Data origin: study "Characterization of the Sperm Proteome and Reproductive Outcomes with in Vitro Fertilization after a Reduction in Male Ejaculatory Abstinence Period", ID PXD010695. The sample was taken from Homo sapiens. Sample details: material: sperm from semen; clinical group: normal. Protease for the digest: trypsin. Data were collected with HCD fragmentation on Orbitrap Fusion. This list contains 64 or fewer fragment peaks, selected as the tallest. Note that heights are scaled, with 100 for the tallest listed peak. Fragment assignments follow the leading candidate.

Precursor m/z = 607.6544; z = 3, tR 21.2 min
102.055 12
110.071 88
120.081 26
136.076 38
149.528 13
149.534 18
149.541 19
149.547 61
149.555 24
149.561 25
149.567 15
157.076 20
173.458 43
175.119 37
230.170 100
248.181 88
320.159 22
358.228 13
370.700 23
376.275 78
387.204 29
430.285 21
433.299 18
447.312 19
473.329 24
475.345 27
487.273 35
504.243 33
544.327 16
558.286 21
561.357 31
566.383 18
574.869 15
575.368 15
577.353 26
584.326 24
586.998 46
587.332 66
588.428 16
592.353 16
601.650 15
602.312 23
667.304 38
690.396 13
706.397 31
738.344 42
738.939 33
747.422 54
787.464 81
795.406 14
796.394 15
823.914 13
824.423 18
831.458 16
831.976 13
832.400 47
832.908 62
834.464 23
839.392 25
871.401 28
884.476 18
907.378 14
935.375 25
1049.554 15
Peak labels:
whole tag: 230.170
y1: 175.119
b4: 706.397
y6^2: 387.204
y7-NH3: 871.401
b3: 577.353
immonium F: 120.081
b5: 834.464
b2: 430.285
y9^2: 558.286
b12^2 iso1: 824.423
p-H2O^3: 601.650
b11^2: 795.406
b12^2: 823.914
immonium E: 102.055
Sequence: [+229.1629]-SLFEQVDREQQGR (prob. 90%)
Elemental formula: C74[13C]4H126N23[15N]O26
Monoisotopic mass: 1819.9380 Da
Mass error: +1.9 ppm
Share of listed intensity explained: 21%
Bonds covered: 7 of 12
Protein match: Dehydrogenase/reductase SDR family member 1 (DHRS1, Q96LJ7)
Protein positions: 73-85
Protein's organism: Homo sapiens
Observed mass: 1819.941 Da